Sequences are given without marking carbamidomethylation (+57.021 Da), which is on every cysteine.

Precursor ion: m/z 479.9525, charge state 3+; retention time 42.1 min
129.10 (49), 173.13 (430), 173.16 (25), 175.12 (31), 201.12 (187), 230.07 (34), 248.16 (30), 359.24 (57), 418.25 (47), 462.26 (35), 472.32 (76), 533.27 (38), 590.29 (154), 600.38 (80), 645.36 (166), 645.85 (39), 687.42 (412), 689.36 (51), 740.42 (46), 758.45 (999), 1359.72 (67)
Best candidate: VKPPLTIVGDVSGR (confidence 0.90)
PTMs: none | Molecular formula: C64H112N18O19 | Precursor mass error: +0.4 ppm | Intensity explained: 11% | Cleavages seen: 5 of 13 | Protein: GH23275p (Dmel\CG2246, Q9VA53) | Residues: 287-300 | Species: Drosophila melanogaster
Peaks accounted for:
175.12,y1
418.25,y4
533.27,y5
590.29,y6
689.36,y7
Probably co-isolated: SLASQLALR [z=2] - b2 201.12, y3 359.24, y4 472.32, y5 600.38, y6 687.42, y7 758.45

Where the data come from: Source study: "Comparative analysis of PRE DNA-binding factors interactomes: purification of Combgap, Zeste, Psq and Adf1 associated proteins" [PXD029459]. The biological material was derived from Drosophila melanogaster. Affinity purification coupled to mass spectrometry was used to identify proteins associated with four Polycomb Response Element DNA-binding factors (Combgap, Psq, Zeste and Adf1) in Drosophila. Nuclear extracts from S2 cells were immunoprecipitated with polyclonal antibodies against each factor or with non-immune rabbit IgG as a control, each in triplicate. Recorded for this sample: strain: S2 cells; material: nuclear extract; extract: immunoprecipitation eluate. Digested with trypsin. Acquired on Orbitrap Fusion Lumos.